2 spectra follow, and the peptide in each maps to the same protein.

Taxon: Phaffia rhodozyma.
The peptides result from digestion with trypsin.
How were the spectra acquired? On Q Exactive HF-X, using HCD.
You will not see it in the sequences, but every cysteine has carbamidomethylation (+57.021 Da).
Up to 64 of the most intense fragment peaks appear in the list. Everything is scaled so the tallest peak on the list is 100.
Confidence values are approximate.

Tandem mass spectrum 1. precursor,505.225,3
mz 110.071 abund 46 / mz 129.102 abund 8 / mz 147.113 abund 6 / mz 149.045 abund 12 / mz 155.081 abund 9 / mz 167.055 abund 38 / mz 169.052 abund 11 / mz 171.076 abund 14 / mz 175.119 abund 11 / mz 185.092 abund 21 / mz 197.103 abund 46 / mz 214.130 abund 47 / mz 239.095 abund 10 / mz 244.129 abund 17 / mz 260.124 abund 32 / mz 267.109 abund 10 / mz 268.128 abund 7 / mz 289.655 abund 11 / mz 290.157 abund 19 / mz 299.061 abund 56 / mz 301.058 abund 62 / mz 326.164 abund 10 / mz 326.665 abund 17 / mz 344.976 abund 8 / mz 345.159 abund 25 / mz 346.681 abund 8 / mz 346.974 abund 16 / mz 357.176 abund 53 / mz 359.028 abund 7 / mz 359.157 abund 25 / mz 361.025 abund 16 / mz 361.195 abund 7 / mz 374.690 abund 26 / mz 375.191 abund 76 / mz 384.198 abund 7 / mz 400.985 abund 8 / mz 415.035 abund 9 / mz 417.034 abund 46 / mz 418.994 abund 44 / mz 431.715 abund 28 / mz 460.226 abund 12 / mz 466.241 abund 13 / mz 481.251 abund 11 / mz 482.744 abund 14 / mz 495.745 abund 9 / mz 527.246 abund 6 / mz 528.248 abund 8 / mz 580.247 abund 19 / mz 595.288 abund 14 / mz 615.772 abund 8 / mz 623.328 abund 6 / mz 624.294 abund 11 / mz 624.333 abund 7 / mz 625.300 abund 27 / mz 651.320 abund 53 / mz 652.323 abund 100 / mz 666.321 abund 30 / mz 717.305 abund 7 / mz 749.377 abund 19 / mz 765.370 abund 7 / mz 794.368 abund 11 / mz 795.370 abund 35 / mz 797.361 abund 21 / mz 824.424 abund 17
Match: HEQGAGHMAEGYAR
Certainty: confident
Fragment matches: 110.071 [immonium H]; 175.119 [y1]; 267.109 [b2]; 359.157 [b7 2+]; 466.241 [y4]; 580.247 [b6]; 595.288 [y5]; 615.772 [y12-NH3 2+]; 666.321 [y6]; 717.305 [b7]; 797.361 [y7]

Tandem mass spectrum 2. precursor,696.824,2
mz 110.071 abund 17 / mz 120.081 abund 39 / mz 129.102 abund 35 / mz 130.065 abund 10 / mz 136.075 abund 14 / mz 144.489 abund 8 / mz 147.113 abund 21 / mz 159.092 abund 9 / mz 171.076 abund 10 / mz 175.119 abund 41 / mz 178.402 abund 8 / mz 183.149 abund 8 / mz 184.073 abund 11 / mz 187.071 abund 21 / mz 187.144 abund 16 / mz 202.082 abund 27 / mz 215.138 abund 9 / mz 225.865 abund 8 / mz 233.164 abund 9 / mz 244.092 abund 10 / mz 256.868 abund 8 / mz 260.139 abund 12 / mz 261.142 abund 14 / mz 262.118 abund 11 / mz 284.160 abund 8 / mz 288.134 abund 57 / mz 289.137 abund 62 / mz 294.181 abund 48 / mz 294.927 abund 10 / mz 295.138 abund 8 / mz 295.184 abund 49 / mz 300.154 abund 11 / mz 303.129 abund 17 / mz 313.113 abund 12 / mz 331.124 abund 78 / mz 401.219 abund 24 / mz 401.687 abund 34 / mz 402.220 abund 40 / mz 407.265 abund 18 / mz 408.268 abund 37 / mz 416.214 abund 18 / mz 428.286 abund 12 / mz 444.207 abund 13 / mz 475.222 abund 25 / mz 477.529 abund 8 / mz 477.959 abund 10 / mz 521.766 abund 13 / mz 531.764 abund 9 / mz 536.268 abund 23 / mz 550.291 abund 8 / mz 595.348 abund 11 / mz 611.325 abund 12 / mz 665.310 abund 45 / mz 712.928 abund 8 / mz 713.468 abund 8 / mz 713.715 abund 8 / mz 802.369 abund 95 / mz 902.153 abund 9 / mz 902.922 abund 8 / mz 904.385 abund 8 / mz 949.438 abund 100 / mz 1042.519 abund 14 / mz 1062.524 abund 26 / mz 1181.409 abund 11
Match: SGGEIFHEMMVR
Certainty: confident
Fragment matches: 110.071 [immonium H]; 120.081 [immonium F]; 175.119 [y1]; 184.073 [b3-H2O]; 187.071 [int GE]; 202.082 [b3]; 244.092 [int GGE]; 300.154 [int GEI]; 303.129 [a4]; 313.113 [b4-H2O]; 331.124 [b4]; 401.687 [y6 2+]; 416.214 [a5]; 444.207 [b5]; 475.222 [y7 2+]; 531.764 [y8 2+]; 536.268 [y4]; 665.310 [y5]; 802.369 [y6]; 949.438 [y7]; 1062.524 [y8]

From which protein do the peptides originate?
Acetolactate synthase (A0A0F7STH7).

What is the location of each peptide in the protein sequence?
SGGEIFHEMMVR (112-123), HEQGAGHMAEGYAR (157-170).

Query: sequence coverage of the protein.
Residues covered: 26; residues in the protein: 705; coverage: 4%.